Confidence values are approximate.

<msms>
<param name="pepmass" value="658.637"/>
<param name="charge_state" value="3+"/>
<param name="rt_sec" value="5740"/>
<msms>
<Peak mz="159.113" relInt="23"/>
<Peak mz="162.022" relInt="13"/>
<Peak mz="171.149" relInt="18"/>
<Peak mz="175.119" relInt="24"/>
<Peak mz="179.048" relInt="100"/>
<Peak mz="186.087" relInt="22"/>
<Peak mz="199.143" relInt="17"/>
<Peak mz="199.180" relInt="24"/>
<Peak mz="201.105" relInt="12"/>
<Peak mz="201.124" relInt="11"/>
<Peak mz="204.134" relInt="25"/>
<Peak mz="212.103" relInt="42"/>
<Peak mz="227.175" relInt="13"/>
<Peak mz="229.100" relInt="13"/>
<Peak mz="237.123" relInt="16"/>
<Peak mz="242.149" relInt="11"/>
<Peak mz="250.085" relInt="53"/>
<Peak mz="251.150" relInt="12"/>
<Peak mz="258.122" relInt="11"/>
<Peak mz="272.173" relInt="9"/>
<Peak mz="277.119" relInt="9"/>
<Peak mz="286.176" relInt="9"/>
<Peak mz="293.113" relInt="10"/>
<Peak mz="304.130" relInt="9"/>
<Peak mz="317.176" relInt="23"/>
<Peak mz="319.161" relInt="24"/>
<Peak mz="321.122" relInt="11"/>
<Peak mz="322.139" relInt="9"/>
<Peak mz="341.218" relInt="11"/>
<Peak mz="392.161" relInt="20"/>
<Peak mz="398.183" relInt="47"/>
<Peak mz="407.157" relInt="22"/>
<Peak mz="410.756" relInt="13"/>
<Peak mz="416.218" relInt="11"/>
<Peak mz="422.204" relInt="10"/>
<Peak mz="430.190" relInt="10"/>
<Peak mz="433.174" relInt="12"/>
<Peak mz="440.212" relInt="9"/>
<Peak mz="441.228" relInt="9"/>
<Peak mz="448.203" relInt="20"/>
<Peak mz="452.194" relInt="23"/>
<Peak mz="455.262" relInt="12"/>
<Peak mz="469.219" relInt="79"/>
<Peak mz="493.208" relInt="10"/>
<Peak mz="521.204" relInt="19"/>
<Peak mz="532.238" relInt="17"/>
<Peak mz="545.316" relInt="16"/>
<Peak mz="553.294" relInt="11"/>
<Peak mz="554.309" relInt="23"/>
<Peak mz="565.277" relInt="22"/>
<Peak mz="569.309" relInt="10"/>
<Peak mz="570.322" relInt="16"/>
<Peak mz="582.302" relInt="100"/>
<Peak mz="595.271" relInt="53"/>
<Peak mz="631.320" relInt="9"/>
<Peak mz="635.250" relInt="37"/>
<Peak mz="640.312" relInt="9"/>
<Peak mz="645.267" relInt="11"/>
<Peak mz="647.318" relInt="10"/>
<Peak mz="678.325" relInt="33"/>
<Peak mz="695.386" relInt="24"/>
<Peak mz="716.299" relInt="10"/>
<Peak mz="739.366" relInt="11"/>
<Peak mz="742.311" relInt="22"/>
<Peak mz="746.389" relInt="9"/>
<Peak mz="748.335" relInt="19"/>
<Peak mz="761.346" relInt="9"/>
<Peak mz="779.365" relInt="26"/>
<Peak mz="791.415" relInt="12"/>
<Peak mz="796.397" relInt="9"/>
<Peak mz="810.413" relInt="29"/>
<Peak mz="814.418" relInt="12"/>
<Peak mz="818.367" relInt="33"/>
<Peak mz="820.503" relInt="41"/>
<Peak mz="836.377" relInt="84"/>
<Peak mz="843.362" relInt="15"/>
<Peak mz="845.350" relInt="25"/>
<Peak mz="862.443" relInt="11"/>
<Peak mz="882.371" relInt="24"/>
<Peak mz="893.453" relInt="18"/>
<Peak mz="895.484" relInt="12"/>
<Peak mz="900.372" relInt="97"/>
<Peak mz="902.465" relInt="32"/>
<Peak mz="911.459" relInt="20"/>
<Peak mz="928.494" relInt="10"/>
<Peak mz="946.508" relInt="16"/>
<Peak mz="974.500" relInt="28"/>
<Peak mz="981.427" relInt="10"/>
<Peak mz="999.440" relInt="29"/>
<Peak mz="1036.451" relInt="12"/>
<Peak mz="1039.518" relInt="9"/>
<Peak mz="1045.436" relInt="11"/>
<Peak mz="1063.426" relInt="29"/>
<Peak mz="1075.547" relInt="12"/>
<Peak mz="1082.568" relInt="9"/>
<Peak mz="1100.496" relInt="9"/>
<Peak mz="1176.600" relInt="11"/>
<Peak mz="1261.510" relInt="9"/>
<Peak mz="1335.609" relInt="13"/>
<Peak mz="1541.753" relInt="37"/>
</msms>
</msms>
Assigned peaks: [(204.134, "y2 +GK"), (319.161, "y3 +D"), (448.203, "y4 +E"), (595.271, "y5 +F"), (742.311, "y6 +M(+15.99)"), (900.372, "y8 +GT"), (212.103, "b2 +PN"), (398.183, "b3 +W"), (469.219, "b4 +A"), (582.302, "b5 +L"), (695.386, "b6 +I"), (810.413, "b7 +D"), (911.459, "b8 +T"), (430.190, "y4-H2O"), (836.377, "y8-CH4SO"), (882.371, "y8-H2O"), (999.440, "y9-CH4SO"), (1045.436, "y9-H2O"), (1261.510, "y11-H2O"), (452.194, "b4-NH3"), (565.277, "b5-NH3"), (893.453, "b8-H2O"), (554.309, "a5"), (304.130, "TYG-H2O internal"), (322.139, "TYG internal")]
Sequences that fit:
1. PNWALIDTYGTM(+15.99)FEDGK: very strong
PTMs: oxidation on M12
Formula: C89H128N20O29S
Theoretical neutral mass: 1972.8877 Da
Matched intensity: 40%
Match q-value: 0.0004
From protein: Cytosol aminopeptidase (g.22067, A0A1B6F8M8)
Residues whose order the peaks leave open: P1-N2, G10-T11, G16-K17

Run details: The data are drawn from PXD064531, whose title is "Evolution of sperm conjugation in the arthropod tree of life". Conditions of this sample: organism: Cuerna striata; material: spermatostyles (pooled from several males); extract: SDS-PAGE gel slice, in-gel tryptic digest; fraction: gel slice 3. The proteins underwent trypsin digestion. The data come from Orbitrap Fusion Lumos.